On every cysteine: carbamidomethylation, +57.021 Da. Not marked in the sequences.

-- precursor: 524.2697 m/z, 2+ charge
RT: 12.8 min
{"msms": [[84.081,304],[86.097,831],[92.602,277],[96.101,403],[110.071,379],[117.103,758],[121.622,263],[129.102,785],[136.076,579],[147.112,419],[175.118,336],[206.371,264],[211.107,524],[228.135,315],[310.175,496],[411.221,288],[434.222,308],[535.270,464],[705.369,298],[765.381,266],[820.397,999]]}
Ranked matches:
* VQDGLTGETK - confident
PTMs: none | Elemental formula: C43H74N12O18 | Monoisotopic mass: 1046.5244 Da | Cleavages seen: 5 of 9 | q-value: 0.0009 | Protein: Protein kinase domain-containing protein (ASPBRDRAFT_198794, A0A1L9UC55) | Location: 22-31 | Measured neutral mass: 1046.525 Da | Order taken from the database: V1-Q2, G4-L5, G7-T9
Marked peaks: y_8 at 820.40, imm(L/I) at 86.10, y_1-H2O at 129.10, b_2-NH3 at 211.11, y_5 at 535.27, y_1 at 147.11, b_2 at 228.14, y_4 at 434.22, imm(K-NH3) at 84.08, y_7 at 705.37

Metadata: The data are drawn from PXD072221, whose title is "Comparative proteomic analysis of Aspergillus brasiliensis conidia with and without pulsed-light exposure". Material from Aspergillus brasiliensis CBS 101740 was analysed. Sample conditions: strain: CBS 101740; material: conidia; treatment: untreated control; dose: 0 J/cm2. The protease here was trypsin. Instrument for these spectra: Q Exactive HF.